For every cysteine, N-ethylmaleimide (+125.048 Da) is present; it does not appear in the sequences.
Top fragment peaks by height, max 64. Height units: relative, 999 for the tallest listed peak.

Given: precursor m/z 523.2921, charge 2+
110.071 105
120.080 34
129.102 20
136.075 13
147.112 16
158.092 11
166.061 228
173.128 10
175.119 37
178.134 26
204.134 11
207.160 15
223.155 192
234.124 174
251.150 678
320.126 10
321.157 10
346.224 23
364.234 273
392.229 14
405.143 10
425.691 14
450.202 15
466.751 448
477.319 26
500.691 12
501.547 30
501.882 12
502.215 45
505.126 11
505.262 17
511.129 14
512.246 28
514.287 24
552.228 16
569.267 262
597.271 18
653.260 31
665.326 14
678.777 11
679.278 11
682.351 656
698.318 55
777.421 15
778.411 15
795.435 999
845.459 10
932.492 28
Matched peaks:
175.12	y1+
512.25	y4+
569.27	y5+
682.35	y6+
795.44	y7+
932.49	y8+
466.75	y8++
251.15	b2+
364.23	b3+
477.32	b4+
158.09	y1-NH3+
321.16	y2-NH3+
665.33	y6-NH3+
777.42	y7-H2O+
778.41	y7-NH3+
346.22	b3-H2O+
223.16	a2+
514.29	p-H2O++
110.07	imm. H
136.08	imm. Y
Top hit: IHILGSSYR
Confidence in the match: secure
Modifications: none
Formula: C47H76N14O13
Monoisotopic mass: 1044.5716 Da
Precursor mass error: -1.9 ppm

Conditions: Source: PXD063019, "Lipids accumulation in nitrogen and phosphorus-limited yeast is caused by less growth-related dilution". Species in the dataset: Yarrowia lipolytica and Rhodotorula toruloides. The sample: strain: IFO0880; material: cells; method: label-free data-dependent acquisition, Orbitrap Fusion Lumos. Protease: trypsin. Frag. method: HCD.